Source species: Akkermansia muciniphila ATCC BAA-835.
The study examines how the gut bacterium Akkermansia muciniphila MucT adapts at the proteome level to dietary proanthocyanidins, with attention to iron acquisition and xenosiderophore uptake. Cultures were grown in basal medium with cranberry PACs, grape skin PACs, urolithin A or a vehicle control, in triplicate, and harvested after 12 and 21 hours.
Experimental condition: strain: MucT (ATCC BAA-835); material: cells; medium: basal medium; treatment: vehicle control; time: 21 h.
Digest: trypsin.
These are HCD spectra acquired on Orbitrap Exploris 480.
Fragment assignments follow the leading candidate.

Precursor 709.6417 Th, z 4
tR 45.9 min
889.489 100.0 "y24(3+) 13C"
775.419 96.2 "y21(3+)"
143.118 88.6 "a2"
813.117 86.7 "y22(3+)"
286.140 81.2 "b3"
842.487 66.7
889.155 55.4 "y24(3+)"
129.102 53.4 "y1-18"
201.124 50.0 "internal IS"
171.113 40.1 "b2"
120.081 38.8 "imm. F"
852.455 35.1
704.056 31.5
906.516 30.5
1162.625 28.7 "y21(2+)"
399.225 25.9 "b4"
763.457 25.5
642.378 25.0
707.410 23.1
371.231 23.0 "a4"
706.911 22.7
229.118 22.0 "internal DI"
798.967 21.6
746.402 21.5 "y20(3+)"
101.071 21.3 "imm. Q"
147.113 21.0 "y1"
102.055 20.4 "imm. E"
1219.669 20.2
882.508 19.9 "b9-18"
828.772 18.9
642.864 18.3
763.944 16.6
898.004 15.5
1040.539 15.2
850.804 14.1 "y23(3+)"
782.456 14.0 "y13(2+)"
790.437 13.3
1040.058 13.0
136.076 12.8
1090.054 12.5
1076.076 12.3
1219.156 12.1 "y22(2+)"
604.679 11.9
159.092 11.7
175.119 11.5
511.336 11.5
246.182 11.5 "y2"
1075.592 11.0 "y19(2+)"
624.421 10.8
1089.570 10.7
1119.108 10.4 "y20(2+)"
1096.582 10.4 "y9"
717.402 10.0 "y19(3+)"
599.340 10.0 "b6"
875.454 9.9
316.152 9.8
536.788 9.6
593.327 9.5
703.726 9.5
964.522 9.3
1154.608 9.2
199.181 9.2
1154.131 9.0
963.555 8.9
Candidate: AVDIISSTLAEGDRVVIRNFGTFQVK [90%]
Modified residues: none
Molecular formula: C126H207N35O39
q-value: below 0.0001
Protein's organism: Akkermansia muciniphila
Neutral mass: 2834.538 Da
Residues whose order the peaks leave open: A1-V2, T8-D13, R14-I17, R18-Q24